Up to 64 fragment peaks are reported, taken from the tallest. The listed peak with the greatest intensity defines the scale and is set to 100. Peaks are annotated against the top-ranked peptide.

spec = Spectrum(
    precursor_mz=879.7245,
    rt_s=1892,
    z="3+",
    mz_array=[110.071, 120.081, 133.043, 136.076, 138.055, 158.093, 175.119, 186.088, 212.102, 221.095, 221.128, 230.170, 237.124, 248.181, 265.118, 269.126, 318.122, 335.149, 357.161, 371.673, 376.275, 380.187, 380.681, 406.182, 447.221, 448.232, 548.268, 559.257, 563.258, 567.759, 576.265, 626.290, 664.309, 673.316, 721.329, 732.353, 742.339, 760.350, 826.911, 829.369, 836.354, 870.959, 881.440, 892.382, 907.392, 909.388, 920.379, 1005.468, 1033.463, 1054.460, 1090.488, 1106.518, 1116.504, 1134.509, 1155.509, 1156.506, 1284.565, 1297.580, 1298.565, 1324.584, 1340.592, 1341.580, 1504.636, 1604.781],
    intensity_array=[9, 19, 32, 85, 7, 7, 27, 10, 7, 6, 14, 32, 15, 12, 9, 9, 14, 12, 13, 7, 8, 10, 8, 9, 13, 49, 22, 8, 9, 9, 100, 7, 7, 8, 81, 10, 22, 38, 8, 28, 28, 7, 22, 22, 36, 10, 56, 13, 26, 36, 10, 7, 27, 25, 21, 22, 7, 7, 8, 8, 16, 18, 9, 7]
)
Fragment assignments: immonium F 120.081; immonium C(cam) 133.043; immonium Y 136.076; y1-NH3 158.093; y1 175.119; internal GQ 186.088; intact tag 230.170; internal TY-CO 237.124; internal TY 265.118; y2-NH3 318.122; y2 335.149; b2 447.221; y3 448.232; a3 548.268; internal PSC(cam)LT 559.257; y4 563.258; b3 576.265; y5 664.309; b4 673.316; y6 721.329; a5 732.353; b5-H2O 742.339; b5 760.350; y7 836.354; a6 892.382; y8 907.392; b6 920.379; a7 1005.468; b7 1033.463; y9 1054.460; a8 1106.518; b8-H2O 1116.504; b8 1134.509; y10 1155.509; y10 13C 1156.506; b9 1297.580; y12 1340.592
Proposed sequence: (tmt)-GC(cam)EPSC(cam)LTYGQTFADGTDLC(cam)R - 99%
Formula: C106[13C]4H170N29[15N]O39S3; Theoretical neutral mass: 2636.1508 Da; Error: +0.3 ppm; Explained intensity: 78%; Bonds covered: 18 of 20; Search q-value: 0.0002; Protein's organism: Homo sapiens; Precursor neutral mass: 2636.152 Da; Residues the ladder does not order: G1-C2, G10-Q11

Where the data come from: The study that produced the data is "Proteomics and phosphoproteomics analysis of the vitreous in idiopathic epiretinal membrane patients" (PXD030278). This one is from Homo sapiens. The sample: material: vitreous humor. Digestion of the proteins employed trypsin. These are HCD spectra acquired on Orbitrap Exploris 480.